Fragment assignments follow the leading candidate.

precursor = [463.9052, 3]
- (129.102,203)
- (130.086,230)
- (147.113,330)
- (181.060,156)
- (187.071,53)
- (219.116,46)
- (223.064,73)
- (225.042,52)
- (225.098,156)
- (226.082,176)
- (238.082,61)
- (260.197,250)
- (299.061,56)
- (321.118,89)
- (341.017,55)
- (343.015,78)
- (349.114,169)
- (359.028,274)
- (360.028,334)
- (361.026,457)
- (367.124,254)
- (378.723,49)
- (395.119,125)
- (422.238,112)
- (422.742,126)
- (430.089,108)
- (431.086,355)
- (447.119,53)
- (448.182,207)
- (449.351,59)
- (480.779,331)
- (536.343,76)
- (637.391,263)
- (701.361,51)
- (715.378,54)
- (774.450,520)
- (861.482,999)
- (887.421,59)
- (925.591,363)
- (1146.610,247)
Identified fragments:
147.11: y1
260.20: y2
536.34: y4
637.39: y5
774.45: y6
861.48: y7
480.78: y8²⁺
1146.61: y10
129.10: y1-H2O
130.09: y1-NH3
378.72: y6-H2O²⁺
422.24: y7-H2O²⁺
226.08: b2-H2O
187.07: int GE
225.10: int SH
Possible sequences:
- ENGEVSHTYIIK: 0.99
Modified residues: none
Error: +0.1 ppm
Matched intensity: 52%
Cleavages seen: 8 of 11
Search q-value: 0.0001
Measured neutral mass: 1388.694 Da
Residues the ladder does not order: E1-N2, G3-E4, Y9-I10

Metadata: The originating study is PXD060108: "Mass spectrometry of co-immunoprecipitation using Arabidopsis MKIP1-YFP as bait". Organism: Arabidopsis thaliana. Conditions of this sample: strain: Col-0; extract: anti-YFP co-immunoprecipitate. Protein digestion was performed with trypsin. For these measurements the instrument was Q Exactive. Fragment m/z values are singly charged equivalents where a charge could be assigned, and as recorded otherwise.